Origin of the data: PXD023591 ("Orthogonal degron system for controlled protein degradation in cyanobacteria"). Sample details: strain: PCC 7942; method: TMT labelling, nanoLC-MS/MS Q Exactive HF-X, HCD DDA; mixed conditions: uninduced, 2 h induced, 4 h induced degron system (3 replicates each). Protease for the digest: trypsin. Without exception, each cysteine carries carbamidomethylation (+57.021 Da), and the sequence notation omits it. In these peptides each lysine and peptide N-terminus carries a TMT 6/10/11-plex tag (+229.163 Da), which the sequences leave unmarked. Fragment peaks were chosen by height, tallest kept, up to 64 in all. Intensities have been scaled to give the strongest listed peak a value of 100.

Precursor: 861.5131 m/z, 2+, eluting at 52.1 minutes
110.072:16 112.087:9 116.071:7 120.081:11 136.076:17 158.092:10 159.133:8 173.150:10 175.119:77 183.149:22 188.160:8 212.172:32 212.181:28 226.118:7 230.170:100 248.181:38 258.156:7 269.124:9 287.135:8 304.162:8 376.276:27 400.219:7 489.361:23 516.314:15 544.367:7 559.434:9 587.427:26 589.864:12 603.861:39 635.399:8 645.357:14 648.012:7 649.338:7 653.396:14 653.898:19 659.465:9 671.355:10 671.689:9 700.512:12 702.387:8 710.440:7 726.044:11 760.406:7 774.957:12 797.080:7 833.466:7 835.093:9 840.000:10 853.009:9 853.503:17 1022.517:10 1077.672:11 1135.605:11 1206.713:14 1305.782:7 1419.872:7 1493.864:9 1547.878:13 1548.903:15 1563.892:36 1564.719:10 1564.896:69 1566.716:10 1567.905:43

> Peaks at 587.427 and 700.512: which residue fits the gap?
A residue mass of 113.084, that of leucine or isoleucine (L/I), matches the observed gap of 113.085.

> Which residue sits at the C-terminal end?
R (arginine).

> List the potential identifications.
KLFTEEVLER, confident

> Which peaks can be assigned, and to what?
whole tag 230.170; y1 175.119; b6 2+ 603.861; b1 587.427; b7 2+ isotope 653.898; y4 516.314; b6 1206.713; b7 2+ 653.396; y5 645.357; b2 700.512; b5 1077.672; imm(F) 120.081; y9 1135.605; y8 1022.517; y1-NH3 158.092; a1 559.434; imm(R-NH3) 112.087; precursor-NH3 2+ 853.009; y2 304.162; y2-NH3 287.135; b7 1305.782; y3-NH3 400.219

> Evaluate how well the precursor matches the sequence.
We calculate m/z 861.5137, so the error is -0.7 ppm.

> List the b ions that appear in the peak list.
b1, b2, b5, b6 and b7.